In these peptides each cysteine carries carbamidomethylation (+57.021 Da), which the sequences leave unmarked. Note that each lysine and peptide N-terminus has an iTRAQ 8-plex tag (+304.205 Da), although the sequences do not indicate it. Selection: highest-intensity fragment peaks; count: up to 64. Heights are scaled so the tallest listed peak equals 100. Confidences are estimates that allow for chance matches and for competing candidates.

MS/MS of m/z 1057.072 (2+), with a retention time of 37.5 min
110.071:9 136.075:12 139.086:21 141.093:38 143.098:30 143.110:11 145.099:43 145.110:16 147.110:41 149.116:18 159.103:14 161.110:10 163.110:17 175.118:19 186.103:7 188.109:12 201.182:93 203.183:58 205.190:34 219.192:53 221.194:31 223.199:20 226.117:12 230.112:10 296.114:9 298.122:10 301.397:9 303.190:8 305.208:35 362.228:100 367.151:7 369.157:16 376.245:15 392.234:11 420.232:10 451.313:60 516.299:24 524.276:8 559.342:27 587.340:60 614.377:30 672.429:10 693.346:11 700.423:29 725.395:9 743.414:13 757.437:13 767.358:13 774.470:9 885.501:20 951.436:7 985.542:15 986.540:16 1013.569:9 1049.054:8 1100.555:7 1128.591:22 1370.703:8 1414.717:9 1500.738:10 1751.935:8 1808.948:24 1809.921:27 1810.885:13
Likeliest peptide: GPGALGQQDLEEYK
Match probability: 99%
Runners-up: none found
Modifications: only the fixed ones | Monoisotopic mass: 2112.1313 Da | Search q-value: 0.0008 | Species: Penaeus vannamei | Precursor neutral mass: 2112.129 Da | Residues whose order the peaks leave open: P2-G3, L10-E11
Fragment ions: 451.313 y1, 614.377 y2, 743.414 y3, 985.542 y5, 1100.555 y6, 1751.935 y13, 362.228 b1, 516.299 b3, 587.340 b4, 700.423 b5, 757.437 b6, 885.501 b7, 1013.569 b8, 1128.591 b9, 1370.703 b11, 725.395 y3-H2O, 559.342 a4, 672.429 a5, 226.117 internal PGA, 524.276 internal PGALGQ, 136.075 immonium Y, 305.208 intact tag, 986.540 y5 13C

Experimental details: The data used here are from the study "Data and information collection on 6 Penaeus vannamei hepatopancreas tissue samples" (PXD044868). The sample was prepared from Penaeus vannamei. The digestion used trypsin. Instrument: Q Exactive HF.